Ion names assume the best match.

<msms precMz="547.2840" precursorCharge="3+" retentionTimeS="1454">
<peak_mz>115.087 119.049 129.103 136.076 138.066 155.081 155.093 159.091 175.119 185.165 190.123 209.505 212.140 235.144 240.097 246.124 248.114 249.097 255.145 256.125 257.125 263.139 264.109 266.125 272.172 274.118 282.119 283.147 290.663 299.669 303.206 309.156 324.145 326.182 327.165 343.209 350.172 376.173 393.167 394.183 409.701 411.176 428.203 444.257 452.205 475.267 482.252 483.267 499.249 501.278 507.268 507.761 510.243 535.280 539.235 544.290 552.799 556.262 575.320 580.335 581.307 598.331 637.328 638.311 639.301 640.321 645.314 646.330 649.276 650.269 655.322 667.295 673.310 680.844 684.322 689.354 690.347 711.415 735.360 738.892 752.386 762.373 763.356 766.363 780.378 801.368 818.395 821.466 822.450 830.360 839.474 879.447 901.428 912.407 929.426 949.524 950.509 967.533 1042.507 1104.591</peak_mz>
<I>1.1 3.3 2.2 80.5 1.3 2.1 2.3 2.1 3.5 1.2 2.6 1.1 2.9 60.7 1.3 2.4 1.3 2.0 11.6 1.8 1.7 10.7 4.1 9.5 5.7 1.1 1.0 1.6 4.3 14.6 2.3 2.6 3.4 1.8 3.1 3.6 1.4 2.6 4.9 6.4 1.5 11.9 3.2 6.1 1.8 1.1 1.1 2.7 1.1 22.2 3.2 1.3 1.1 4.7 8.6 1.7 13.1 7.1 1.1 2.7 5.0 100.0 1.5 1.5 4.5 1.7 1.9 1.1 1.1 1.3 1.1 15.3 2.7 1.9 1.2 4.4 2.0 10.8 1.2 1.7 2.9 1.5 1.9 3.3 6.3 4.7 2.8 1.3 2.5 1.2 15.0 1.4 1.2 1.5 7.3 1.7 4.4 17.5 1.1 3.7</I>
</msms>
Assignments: 175.12 is y1 +R, 272.17 is y2 +P, 343.21 is y3 +A, 444.26 is y4 +T, 501.28 is y5 +G, 598.33 is y6 +P, 299.67 is y6++, 711.42 is y7 +L, 839.47 is y8 +Q, 967.53 is y9 +Q, 1104.59 is y10 +H, 552.80 is y10++, 689.35 is y12++ +SW, 738.89 is y13++ +V, 263.14 is b2 +YV, 350.17 is b3 +S, 673.31 is b5 +WH, 801.37 is b6 +Q, 929.43 is b7 +Q, 1042.51 is b8 +L, 255.15 is y2-NH3, 326.18 is y3-NH3, 483.27 is y5-H2O, 581.31 is y6-NH3, 290.66 is y6-H2O++, 821.47 is y8-H2O, 822.45 is y8-NH3, 949.52 is y9-H2O, 950.51 is y9-NH3, 475.27 is y9-H2O++, 544.29 is y10-NH3++, 637.33 is y11-NH3++, 680.84 is y12-NH3++, 912.41 is b7-NH3, 640.32 is b11-H2O++, 235.14 is a2, 645.31 is a5, 901.43 is a7, 155.08 is internal PG, 246.12 is internal SW-CO, 257.13 is internal QQ, 266.13 is internal HQ, 274.12 is internal SW, 324.15 is internal WH, 327.17 is internal PGTA, 393.17 is internal SWH-H2O, 394.18 is internal HQQ, 411.18 is internal SWH, 452.21 is internal WHQ, 507.27 is internal HQQL, 510.24 is internal VSWH, 539.24 is internal SWHQ, 136.08 is Imm-Y, 159.09 is Imm-W
Sequences that fit:
  YVSWHQQLPGTAPR, near certain
Modified residues: none
Bond coverage: 13 of 13
Observed mass: 1638.830 Da
Cleavage: one end was not made by the enzyme

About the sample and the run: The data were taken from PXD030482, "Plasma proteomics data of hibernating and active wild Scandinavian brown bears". The origin of the sample is Ursus arctos arctos. The sample: material: blood plasma (EDTA); extract: 50K MWCO filter permeate. Digested with trypsin. Fragmentation: HCD; instrument: Q Exactive HF.